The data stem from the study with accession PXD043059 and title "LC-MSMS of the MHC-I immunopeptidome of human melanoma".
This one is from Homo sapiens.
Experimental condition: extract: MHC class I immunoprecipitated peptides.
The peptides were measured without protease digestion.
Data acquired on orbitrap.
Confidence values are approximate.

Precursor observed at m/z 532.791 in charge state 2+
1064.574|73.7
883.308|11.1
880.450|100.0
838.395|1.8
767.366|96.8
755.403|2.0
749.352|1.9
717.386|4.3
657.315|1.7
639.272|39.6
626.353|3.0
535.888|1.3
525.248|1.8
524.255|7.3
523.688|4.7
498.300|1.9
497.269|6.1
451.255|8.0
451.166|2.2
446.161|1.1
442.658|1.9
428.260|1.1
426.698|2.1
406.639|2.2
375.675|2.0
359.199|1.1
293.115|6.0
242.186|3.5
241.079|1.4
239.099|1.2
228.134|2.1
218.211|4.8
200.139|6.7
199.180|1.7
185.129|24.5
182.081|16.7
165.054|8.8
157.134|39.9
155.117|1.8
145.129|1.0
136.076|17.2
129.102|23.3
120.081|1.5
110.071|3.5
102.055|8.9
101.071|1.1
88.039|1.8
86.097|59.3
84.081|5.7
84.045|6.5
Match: ALIKDREGY - near certain
Chemical formula: C47H77N13O15; Monoisotopic mass: 1063.5662 Da; Matched intensity: 80%; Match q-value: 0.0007; From protein: Caspase-2 (CASP2, P42575); Organism: Homo sapiens; Measured neutral mass: 1063.567 Da; Residues the ladder does not order: D5-E7
Assigned peaks: 182.081 [y1], 239.099 [y2], 639.272 [y5], 767.366 [y6], 880.450 [y7], 497.269 [y8^2], 185.129 [b2], 749.352 [y6-18], 375.675 [y6-17^2], 157.134 [a2], 1064.574 [p], 242.186 [IK internal], 84.045 [immonium E-18], 84.081 [immonium K-17], 86.097 [immonium L/I], 88.039 [immonium D], 102.055 [immonium E], 136.076 [immonium Y]